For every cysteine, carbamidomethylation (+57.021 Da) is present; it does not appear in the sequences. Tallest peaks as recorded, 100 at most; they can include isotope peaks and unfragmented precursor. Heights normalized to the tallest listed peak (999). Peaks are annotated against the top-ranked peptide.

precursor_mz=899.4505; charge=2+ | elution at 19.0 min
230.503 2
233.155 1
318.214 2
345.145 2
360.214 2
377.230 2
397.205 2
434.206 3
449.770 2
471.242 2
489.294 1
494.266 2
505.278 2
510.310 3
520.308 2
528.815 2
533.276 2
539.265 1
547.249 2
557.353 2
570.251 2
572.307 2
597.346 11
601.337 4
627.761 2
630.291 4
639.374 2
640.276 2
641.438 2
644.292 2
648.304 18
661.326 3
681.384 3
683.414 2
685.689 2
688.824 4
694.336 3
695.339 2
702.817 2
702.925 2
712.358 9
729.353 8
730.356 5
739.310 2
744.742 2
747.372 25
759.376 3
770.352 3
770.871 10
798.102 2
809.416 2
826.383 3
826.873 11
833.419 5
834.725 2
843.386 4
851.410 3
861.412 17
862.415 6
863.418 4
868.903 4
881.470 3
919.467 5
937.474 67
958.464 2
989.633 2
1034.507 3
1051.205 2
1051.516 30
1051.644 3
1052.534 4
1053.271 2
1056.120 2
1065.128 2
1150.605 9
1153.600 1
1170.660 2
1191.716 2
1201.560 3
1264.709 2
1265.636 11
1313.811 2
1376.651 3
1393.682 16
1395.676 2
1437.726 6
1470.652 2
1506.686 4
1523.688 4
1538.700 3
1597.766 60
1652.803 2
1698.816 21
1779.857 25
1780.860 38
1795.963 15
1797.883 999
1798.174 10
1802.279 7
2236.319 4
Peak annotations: y5 at 597.346, y6 +D at 712.358, y8 +PQ at 937.474, y9 +N at 1051.516, y10 +V at 1150.605, y11 +D at 1265.636, y12 +Q at 1393.682, y13^2 +F at 770.871, y14 +G at 1597.766, y15 +T at 1698.816, b5 at 533.276, b6 +D at 648.304, b7 +V at 747.372, b8 +N at 861.412, b9 +P at 958.464, b11 +QD at 1201.560, b14 +EHA at 1538.700, b15^2 +L at 826.383, y8-H2O at 919.467, y9-NH3 at 1034.507, y12-NH3 at 1376.651, y12-NH3^2 at 688.824, b6-H2O at 630.291, b7-H2O at 729.353, a5 at 505.278, a8 at 833.419, parent at 1797.883, internal TGFQ at 434.206, b7-H2O isotope at 730.356, b8 isotope at 862.415, b8 2nd isotope at 863.418
Proposed sequence: VTGFQDVNPQDEHALK (confident, 99%)
Mods: none | Precursor error: +9.5 ppm | Intensity explained: 84% | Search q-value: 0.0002

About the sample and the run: Derived from Phytophthora nicotianae. Recorded for this sample: material: zoospore flagella membrane fraction; time: zoospore stage; medium: V8 liquid medium, then 2% water agar for 7 days, zoospores released in water; extract: membrane-enriched (Mem-PER), SDS-PAGE gel band in-gel tryptic digest. Digestion enzyme: trypsin. Acquired on timsTOF Pro.